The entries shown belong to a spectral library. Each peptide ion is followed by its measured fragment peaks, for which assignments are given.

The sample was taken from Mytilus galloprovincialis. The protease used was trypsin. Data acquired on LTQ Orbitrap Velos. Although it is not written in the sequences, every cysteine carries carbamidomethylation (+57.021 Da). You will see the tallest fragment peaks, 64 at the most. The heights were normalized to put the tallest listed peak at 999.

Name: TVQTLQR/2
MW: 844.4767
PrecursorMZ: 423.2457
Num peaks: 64
101.071 19 imm. Q
128.107 29
129.102 45
130.086 16
131.082 14
140.071 41
147.113 32
154.061 16
155.118 19
158.092 24 y1-NH3
159.077 14
167.082 16
173.129 999 a2
175.119 148 y1
183.113 14 b2-H2O
184.108 36
185.092 38
187.144 46
194.092 21
195.076 17
199.119 20
201.124 228 b2
202.115 12
212.103 37 int. QT-H2O
213.087 20
226.118 13
227.101 17
228.135 23 int. VQ
230.114 27 int. QT
242.150 14 int. LQ
248.161 47
252.097 13
268.141 25
269.125 23
280.166 20
286.151 57 y2-NH3
303.178 75 y2
305.177 13
308.160 18
314.182 164 y5-H2O^2+
323.188 31 y5^2+
325.187 14 int. QTL-H2O
329.182 25 b3
329.230 16
343.197 13 int. QTL
363.717 14 y6-H2O^2+
372.723 12 y6^2+
399.235 16 y3-NH3
414.242 17 p-H2O^2+
415.238 14
416.262 74 y3
430.230 40 b4
442.314 13
470.308 16
517.309 266 y4
571.356 16
599.352 69
610.328 13
627.358 102 y5-H2O
628.344 118 y5-NH3
645.368 865 y5
687.368 25
700.399 16
744.436 22 y6
Reliability: very high, 98%

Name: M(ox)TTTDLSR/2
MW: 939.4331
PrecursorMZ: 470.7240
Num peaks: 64
112.076 93
129.066 78
129.102 291
130.086 154
136.076 111
139.087 110
141.066 131
147.113 97
157.097 383
158.092 430 y1-NH3
167.081 375
171.076 121
173.128 77 int. LS-CO
175.119 867 y1
181.098 64
183.113 122 int. LS-H2O
183.149 137
184.107 80
185.092 655 b2-CH4SO
185.165 196
189.087 104 int. TD-CO
195.076 200
199.071 65 int. TD-H2O
201.123 421 int. LS
203.102 144 int. TT
205.063 86
206.092 72
212.103 86
213.087 94
217.082 186 int. TD
221.095 267 a2
224.102 100
226.118 97
231.080 149 b2-H2O
244.165 80
245.124 326 y2-NH3
249.090 348 b2
252.097 65
262.151 401 y2
268.129 73
300.118 84
328.671 125
357.223 93 y3-H2O
357.250 71
357.674 195
358.182 77
366.187 107
375.235 819 y3
379.195 328
428.841 81
429.720 121
461.717 75 p-H2O^2+
490.261 498 y4
523.784 76
560.749 85
591.309 802 y5
599.382 71
649.312 72
674.347 164 y6-H2O
692.357 999 y6
727.482 135
775.393 66 y7-H2O
793.406 348 y7
803.388 435
Reliability: very high, 99%

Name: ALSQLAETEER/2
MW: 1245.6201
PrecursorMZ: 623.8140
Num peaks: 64
129.103 169
136.076 181
147.113 79
155.082 144
157.134 999 a2
158.093 259 y1-NH3
159.077 71
164.035 74
167.082 104
169.134 145
173.093 266 int. AE-CO
173.128 73 int. LS-CO
175.119 674 y1
181.061 236
183.113 74 int. LS-H2O
185.092 142
185.129 550 b2
195.077 193
196.145 103
197.129 183
198.088 101 int. SQ-H2O
198.123 69
199.072 93
201.087 215 int. AE
201.124 120 int. LS
203.103 173 int. ET-CO
209.092 65
213.087 210 int. ET-H2O
214.156 82
216.098 648 int. SQ
222.096 122
224.141 62
226.119 149
227.104 139
231.099 175 int. ET
241.082 89
252.098 86
254.148 76 b3-H2O
267.117 150
269.128 107
270.109 169
272.161 67 b3
284.161 87
286.138 65
287.135 114 y2-NH3
304.162 323 y2
311.171 62 int. LSQ-H2O
329.182 132 int. LSQ
433.208 65 y3
534.252 250 y4
579.326 85
641.717 379
645.284 78 y5-H2O
663.296 247 y5
694.354 114
696.641 123
714.653 151
734.333 820 y6
736.279 85
738.276 79
847.416 524 y7
958.441 63 y8-NH3
975.470 107 y8
1062.508 346 y9
Reliability: very high, 99%